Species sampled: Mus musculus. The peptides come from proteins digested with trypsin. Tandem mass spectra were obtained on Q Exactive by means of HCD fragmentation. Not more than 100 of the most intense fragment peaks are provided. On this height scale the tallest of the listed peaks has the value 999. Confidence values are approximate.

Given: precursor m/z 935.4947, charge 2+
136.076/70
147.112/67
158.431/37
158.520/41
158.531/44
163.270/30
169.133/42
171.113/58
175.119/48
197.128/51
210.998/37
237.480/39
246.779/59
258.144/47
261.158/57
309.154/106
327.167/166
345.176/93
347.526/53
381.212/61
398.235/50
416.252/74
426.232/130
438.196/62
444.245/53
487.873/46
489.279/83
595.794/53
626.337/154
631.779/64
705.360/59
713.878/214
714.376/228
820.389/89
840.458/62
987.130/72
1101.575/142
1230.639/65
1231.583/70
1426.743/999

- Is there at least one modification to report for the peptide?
  None.

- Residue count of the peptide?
  A total of 18 residues.

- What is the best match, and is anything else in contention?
  VASSVPVENFTIHGGLSR
Assignment confidence: secure, 99%
Runners-up: none close

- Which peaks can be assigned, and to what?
  y1 at 175.12; y5 at 489.28; y6 at 626.34; y8 at 840.46; y10 at 1101.58; y11 at 1230.64; y13 at 1426.74; y13(2+) at 713.88; b2 at 171.11; b3 at 258.14; b4 at 345.18; b5 at 444.25; y13-17(2+) at 705.36; b4-18 at 327.17; b5-18 at 426.23; a5 at 416.25; internal-VP-28 at 169.13; internal-VP at 197.13; y13(2+) 13C at 714.38

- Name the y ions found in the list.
  y1, y5, y6, y8, y10, y11 and y13.

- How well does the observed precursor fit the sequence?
  Calculation gives m/z 935.4945, hence an error of +0.2 ppm.